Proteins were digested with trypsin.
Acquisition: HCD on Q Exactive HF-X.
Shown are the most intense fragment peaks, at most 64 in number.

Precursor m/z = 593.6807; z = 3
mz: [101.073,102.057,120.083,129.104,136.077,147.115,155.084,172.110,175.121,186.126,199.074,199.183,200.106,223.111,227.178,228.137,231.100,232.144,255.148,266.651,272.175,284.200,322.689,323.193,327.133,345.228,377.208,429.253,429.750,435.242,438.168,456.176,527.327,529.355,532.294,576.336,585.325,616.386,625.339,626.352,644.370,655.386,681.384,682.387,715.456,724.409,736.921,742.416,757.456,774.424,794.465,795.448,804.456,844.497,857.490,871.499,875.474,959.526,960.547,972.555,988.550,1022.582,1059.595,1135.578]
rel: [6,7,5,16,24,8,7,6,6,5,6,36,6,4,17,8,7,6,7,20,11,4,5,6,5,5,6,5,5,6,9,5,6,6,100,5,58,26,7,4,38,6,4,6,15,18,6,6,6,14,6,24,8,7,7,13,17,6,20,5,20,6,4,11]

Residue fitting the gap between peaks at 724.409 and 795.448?
Here the gap is 71.039, a match for alanine (A) with its residue mass of 71.037.

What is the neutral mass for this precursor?
1778.020 Da, the result of (m/z minus 1.00728) times 3.

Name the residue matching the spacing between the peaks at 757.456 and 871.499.
gap=114.043; residue=asparagine (N); residue mass=114.043

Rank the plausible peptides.
KGVN[Deamidated]APGVAINLPGITEK
Confidence: probable

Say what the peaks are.
mz,ion
102.057,Imm-E
129.104,y1-H2O+
147.115,y1+
186.126,b2+
322.689,y6++
377.208,y3+
625.339,b7+
644.370,y6+
724.409,b8+
757.456,y7+
795.448,b9+
871.499,y8+
1022.582,b11+

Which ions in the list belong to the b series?
b2, b7, b8, b9 and b11.

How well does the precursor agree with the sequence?
Calculation gives m/z 593.6719, hence an error of +14.9 ppm.

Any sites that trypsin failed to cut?
1, located after K1.